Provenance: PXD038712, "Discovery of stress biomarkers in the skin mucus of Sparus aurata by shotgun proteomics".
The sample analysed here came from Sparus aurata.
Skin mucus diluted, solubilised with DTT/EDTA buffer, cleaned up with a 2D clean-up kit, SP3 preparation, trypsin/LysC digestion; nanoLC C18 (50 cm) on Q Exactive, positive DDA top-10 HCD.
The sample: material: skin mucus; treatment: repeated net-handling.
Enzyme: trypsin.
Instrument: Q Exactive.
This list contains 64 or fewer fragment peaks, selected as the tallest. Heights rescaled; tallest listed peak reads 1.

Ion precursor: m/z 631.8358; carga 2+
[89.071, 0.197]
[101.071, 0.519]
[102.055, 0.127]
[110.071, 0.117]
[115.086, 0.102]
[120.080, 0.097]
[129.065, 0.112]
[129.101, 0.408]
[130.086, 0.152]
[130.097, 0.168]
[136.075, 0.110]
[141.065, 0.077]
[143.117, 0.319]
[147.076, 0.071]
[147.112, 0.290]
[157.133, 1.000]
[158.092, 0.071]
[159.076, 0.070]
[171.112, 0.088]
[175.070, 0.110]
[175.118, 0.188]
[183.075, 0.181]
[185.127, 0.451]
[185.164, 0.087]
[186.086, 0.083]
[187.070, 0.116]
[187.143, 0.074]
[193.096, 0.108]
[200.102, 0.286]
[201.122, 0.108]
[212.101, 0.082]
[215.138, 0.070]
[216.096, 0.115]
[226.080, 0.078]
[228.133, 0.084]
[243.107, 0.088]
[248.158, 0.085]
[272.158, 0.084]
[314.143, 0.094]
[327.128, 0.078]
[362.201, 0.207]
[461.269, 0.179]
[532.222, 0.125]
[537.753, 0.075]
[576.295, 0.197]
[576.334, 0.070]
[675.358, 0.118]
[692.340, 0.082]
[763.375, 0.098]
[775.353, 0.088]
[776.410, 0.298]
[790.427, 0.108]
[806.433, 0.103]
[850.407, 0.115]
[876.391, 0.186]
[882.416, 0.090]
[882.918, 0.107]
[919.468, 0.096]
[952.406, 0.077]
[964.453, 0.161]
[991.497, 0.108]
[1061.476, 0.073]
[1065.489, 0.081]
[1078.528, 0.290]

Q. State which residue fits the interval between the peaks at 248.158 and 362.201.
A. The match is asparagine (N): gap 114.043, residue mass 114.043.

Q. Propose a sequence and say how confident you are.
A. AISSQTVDVNTK 99%

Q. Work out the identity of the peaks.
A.
- imm. Q, 101.071
- y1-H2O, 129.101
- y1-NH3, 130.086
- y1, 147.112
- a2, 157.133
- b2, 185.127
- y2, 248.158
- b3, 272.158
- y3, 362.201
- y4, 461.269
- y5, 576.295
- y6, 675.358
- y7, 776.410
- y9, 991.497
- y10, 1078.528
Likely interfering peptide: GLQNSAEDSTLK (2+, m/z 631.81): b2 171.112, y6 692.340, y7 763.375, y8 850.407, y9 964.453